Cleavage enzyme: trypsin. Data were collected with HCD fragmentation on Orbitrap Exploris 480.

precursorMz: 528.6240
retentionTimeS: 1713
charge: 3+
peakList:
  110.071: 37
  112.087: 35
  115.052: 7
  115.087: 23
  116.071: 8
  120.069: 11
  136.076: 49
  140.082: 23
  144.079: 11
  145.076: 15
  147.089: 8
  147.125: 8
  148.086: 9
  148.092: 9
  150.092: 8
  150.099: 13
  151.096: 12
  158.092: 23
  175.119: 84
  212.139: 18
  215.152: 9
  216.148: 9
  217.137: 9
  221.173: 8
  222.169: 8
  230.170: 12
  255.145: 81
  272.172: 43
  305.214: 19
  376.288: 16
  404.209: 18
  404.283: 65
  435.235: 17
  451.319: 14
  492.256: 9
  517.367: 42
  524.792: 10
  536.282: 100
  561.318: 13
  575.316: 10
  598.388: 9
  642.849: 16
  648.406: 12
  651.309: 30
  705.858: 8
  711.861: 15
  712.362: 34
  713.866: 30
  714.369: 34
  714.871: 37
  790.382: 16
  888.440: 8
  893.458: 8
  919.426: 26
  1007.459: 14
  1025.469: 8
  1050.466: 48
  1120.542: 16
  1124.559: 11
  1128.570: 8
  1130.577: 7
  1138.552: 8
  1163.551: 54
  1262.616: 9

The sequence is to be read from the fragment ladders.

The precursor at m/z 528.6240, charge 3+, has a neutral mass of 1582.850 Da.

The y series goes from the C-terminus, and its starting value is water plus a proton (19.018):
y1 175.119: +156.101 = R
y2 272.172: +97.053 = P
y3 435.235: +163.063 = Y
y4 536.282: +101.047 = T
y5 651.309: +115.027 = D
Delta (MH+ - last y): 932.55 = residues not identified by this step

b-ion series, N-terminus onward, starting at 1.007 (a proton):
b1 404.283: +403.276 = V with the terminal +304.21
b2 517.367: +113.084 = L/I
b3 648.406: +131.039 = M

From b 648.406, y 651.309 and the neutral mass: 285.15 = a gap consistent with E + R, or V + W

Reading, N- to C-terminus: [+304.2071]-VLM<285.15>DTYPR (unresolved stretches are given as masses). L = Leu or Ile.

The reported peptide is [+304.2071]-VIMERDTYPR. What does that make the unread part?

- ER: calculated 285.144, observed 285.15
Whole peptide: calculated 1582.846 Da, measured 1582.850.

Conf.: very high
Interpreted peaks: y4 (536.282) | y1 (175.119) | y2-17 (255.145) | b1 (404.283) | y9-17 (1163.551) | imm. Y (136.076) | y8-17 (1050.466) | y2 (272.172) | b2 (517.367) | imm. R-17 (112.087) | y5 (651.309) | y7-17 (919.426) | y1-17 (158.092) | intact tag (305.214) | y6^2+ (404.209) | y3 (435.235) | a1 (376.288) | y6-17 (790.382) | b3 (648.406) | b6^2+ (524.792) | b7^2+ (575.316)